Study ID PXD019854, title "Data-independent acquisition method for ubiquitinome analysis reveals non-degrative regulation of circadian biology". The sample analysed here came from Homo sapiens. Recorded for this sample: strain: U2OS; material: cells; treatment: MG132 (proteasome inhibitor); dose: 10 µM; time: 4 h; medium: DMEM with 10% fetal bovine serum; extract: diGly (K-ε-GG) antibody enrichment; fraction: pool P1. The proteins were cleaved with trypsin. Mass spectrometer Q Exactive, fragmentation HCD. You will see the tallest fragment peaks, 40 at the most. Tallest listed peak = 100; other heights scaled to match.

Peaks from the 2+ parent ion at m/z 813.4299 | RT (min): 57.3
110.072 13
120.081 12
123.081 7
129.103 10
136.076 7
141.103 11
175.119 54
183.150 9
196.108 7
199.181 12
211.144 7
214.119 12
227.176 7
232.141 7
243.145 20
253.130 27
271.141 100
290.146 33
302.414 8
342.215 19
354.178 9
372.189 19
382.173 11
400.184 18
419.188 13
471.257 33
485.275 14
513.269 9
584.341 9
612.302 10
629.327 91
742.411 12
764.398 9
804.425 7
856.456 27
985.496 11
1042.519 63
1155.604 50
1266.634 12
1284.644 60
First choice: VK[GG]ELGENLPIEDR (99%)
Elemental formula: C69H116N20O25; Calculated monoisotopic mass: 1624.8420 Da; Error: +2.0 ppm; Matched intensity: 65%; Taxon: Homo sapiens; Precursor neutral mass: 1624.845 Da
Peaks accounted for: y(5) = 629.327, y(9) = 1042.519, y(11) = 1284.644, y(1) = 175.119, y(10) = 1155.604, b(3) = 471.257, y(2) = 290.146, y(7) = 856.456, b(2) = 342.215, internal K[GG]E = 372.189, internal K[GG]EL = 485.275, y(3) = 419.188, y(6) = 742.411, y(11)-H2O = 1266.634, y(8) = 985.496, y(5)-NH3 = 612.302, internal K[GG]E-H2O = 354.178, internal LP-CO = 183.150, b(4) = 584.341, internal LP = 211.144, prec-H2O^2 = 804.425